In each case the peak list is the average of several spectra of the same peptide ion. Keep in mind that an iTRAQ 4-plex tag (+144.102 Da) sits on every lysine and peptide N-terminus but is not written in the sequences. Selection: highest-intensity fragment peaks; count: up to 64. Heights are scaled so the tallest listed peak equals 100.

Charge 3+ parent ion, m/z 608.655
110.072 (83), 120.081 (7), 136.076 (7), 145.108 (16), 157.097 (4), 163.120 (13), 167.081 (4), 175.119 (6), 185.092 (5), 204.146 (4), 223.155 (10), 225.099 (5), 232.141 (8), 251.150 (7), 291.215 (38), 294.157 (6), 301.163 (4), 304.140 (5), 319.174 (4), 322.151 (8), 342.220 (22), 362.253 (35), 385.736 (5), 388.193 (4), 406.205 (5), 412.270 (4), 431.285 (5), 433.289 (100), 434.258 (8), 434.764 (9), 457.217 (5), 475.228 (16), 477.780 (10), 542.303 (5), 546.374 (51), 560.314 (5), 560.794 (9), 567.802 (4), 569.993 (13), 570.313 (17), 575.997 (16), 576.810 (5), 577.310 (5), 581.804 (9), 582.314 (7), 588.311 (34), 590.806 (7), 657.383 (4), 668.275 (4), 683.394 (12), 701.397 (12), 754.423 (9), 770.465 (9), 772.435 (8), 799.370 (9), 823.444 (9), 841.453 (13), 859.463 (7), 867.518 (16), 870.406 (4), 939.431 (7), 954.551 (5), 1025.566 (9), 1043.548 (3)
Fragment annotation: y1 at 291.215; y2 at 362.253; y3 at 433.289; y4 at 546.374; y5^2 at 342.220; y6 at 770.465; y6^2 at 385.736; y7 at 867.518; y7^2 at 434.258; y8 at 954.551; y8^2 at 477.780; b1 at 232.141; b2 at 319.174; b3 at 406.205; b6 at 799.370; b7 at 870.406; b2-H2O at 301.163; b3-H2O at 388.193; b4-H3PO4 at 475.228; b5-H3PO4 at 588.311; b5-H2O at 668.275; b6-H3PO4 at 701.397; b7-H3PO4 at 772.435; b8-H3PO4 at 859.463; b8-H2O at 939.431; b10-H3PO4 at 1043.548; b11-H3PO4^2 at 590.806; a1 at 204.146; prec-H3PO4^3 at 575.997; int. SP-CO at 157.097; int. SP-H2O at 167.081; int. SP at 185.092; int. HI-CO at 223.155; int. SH at 225.099; int. HI at 251.150; int. PSH-H2O at 304.140; int. PSH at 322.151; int. PSHIAA at 577.310; immonium H at 110.072; whole tag at 145.108
Sequences that fit:
- SSSS[Phospho]LLASPSHIAAK (prob. 70%)
- SSS[Phospho]SLLASPSHIAAK (prob. 20%)
The fragments leave the site open.

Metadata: Biological source: Mus musculus. Fragmentation by HCD.